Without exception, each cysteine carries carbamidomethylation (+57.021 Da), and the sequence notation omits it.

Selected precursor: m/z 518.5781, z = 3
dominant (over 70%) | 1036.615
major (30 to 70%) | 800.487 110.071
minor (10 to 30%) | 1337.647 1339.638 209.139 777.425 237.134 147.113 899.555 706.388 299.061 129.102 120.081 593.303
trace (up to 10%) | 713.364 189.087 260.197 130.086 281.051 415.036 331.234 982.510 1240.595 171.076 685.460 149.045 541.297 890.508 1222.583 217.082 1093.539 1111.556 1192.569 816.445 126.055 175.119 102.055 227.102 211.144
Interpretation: ESPEEGGWHDLVAK
Conf.: 90%
Formula: C68H100N18O24 | Calculated mass: 1552.7158 Da | Precursor mass error: -2.1 ppm | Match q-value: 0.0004 | Observed mass: 1552.712 Da
Peak annotations: a1 = 102.055; imm H = 110.071; y1-H2O = 129.102; y1-NH3 = 130.086; y1 = 147.113; a2 = 189.087; b2 = 217.082; y9 = 982.510; y10-H2O = 1093.539; y10 = 1111.556; y11-H2O = 1222.583; y11 = 1240.595; y12 = 1337.647

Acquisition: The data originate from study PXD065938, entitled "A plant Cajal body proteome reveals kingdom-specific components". The biological source of the sample is Nicotiana benthamiana. Recorded for this sample: material: leaf nuclear fractions and isolated Cajal bodies; extract: fluorescence-activated sorted nuclei and particles, crosslink reversed; method: label-free, Orbitrap Exploris 480, top20 HCD; pooled peak list. Enzyme: trypsin. Charge deconvolution was applied to those fragments whose charge was readable.